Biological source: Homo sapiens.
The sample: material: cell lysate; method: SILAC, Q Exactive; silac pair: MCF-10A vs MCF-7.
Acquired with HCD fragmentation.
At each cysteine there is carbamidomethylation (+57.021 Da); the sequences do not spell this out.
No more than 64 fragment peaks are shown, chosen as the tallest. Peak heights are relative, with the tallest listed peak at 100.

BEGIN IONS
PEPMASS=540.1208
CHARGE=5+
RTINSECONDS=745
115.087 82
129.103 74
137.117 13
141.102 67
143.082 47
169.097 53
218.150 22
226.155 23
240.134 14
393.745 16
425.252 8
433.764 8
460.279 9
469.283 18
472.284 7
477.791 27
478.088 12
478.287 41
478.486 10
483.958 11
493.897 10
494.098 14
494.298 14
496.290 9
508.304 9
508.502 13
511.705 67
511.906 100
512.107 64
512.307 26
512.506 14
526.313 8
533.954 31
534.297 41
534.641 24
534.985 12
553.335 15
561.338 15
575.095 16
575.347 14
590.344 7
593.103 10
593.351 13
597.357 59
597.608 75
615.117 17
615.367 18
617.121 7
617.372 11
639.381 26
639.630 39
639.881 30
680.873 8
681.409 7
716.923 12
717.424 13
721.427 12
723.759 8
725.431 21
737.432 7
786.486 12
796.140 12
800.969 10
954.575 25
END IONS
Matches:
1) AAPAPKAQKGQKAPAQKAPAPKASGKKA - 0.90
PTMs: none | Molecular formula: C119H206N38O33 | Monoisotopic mass: 2695.5610 Da | Precursor error: +2.5 ppm | Bonds covered: 8 of 27 | Order not fixed by the main ion series: P5-A13, P14-A18, P19-A20, P21-K22, A23-K26, K27-A28
Labelled peaks: 115.09 is a2, 143.08 is b2, 218.15 is y2, 240.13 is b3, 393.75 is y8++, 425.25 is int. PKAQ, 472.28 is y5-H2O, 477.79 is y10++, 483.96 is y15+++, 496.29 is int. PAQKA, 511.71 is y26^5, 511.91 is y26^5 13C, 512.11 is y26^5 13C2, 512.31 is y26^5 13C3, 561.34 is y6, 716.92 is y15-NH3++, 717.42 is y15-NH3++ 13C, 725.43 is y15++, 786.49 is y8, 796.14 is y24+++, 954.58 is y10